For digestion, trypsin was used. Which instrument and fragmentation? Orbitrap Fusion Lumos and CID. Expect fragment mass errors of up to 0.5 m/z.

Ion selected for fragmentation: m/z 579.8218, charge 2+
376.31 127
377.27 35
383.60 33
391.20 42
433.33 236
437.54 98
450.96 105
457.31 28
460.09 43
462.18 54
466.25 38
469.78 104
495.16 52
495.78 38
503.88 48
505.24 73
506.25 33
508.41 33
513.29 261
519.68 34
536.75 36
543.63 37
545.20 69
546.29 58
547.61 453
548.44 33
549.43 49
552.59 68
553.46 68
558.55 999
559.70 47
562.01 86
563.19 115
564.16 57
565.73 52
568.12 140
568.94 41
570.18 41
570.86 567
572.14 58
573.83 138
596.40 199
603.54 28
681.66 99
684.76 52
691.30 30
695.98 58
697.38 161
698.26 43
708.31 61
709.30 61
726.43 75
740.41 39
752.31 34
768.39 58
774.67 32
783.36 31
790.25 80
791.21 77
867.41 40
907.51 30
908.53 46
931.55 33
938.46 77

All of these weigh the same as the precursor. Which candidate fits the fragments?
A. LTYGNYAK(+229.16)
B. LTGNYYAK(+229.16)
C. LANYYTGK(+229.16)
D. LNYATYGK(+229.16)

Chosen: D (LNYATYGK(+229.16)). Matched b and y ion counts: 4 for A, 3 for B, 6 for C and 12 for D.

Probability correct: 99%
Explained peaks: y1 376.31 | y2 433.33 | y3 596.40 | y4 697.38 | y5 768.39 | y6 931.55 | b3 391.20 | b4 462.18 | b5 563.19 | b6 726.43 | b7 783.36 | b6-H2O 708.31 | precursor-H2O++ 570.86 | y1 13C 377.27 | b5 13C 564.16 | y4 13C 698.26